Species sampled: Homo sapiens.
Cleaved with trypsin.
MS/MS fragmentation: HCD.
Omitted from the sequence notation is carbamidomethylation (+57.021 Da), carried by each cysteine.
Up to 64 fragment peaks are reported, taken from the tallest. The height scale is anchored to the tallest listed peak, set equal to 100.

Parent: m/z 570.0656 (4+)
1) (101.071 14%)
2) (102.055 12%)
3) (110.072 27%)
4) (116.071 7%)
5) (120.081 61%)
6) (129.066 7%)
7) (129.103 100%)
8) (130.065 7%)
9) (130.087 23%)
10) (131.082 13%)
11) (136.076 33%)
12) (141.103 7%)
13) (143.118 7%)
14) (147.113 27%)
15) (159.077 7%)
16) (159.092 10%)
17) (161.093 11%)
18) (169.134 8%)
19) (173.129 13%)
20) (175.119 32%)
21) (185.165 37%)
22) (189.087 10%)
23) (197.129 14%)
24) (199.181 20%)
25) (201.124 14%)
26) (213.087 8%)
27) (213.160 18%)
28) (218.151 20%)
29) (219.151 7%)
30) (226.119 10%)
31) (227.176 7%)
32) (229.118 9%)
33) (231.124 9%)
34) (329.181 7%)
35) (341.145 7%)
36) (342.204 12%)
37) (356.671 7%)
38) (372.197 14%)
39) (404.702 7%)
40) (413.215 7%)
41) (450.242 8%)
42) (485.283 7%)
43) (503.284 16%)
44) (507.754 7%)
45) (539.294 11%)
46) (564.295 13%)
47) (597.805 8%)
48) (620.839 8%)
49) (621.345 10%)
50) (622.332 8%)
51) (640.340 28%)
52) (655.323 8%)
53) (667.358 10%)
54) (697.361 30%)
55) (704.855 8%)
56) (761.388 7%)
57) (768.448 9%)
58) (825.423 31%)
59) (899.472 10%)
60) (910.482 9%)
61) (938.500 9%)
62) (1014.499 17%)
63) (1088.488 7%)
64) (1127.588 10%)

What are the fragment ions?
y1 (147.113), y2 (218.151), y5 (503.284), y6 (640.340), y7 (768.448), y8 (899.472), y8++ (450.242), y9 (1014.499), y9++ (507.754), y10 (1127.588), y10++ (564.295), y11++ (620.839), b2 (159.077), b4 (372.197), b5 (485.283), b7 (697.361), b8 (825.423), b8++ (413.215), b9 (938.500), y1-H2O (129.103), y1-NH3 (130.087), y2-NH3 (201.124), y3-H2O (329.181), y6-H2O (622.332), b8-NH3++ (404.702), a2 (131.082), int. PDQ (341.145), int. ILD (342.204), Imm-Q (101.071), Imm-E (102.055), Imm-H (110.072), y11++ 13C (621.345)

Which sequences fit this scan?
GTGRIPDQLVILDMKHGVEAK
Posterior probability: 99%

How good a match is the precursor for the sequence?
The m/z should be 570.0650 in theory, so the error is +1.0 ppm.

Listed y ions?
y1, y2, y5, y6, y7, y8, y9, y10 and y11.

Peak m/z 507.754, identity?
The peak at m/z 507.754 is y9++: the last 9 residues (DMKHGVEAK), charge 2+.

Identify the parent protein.
Transmembrane emp24 domain-containing protein 10 (TMED10, P49755), residues 113 to 133.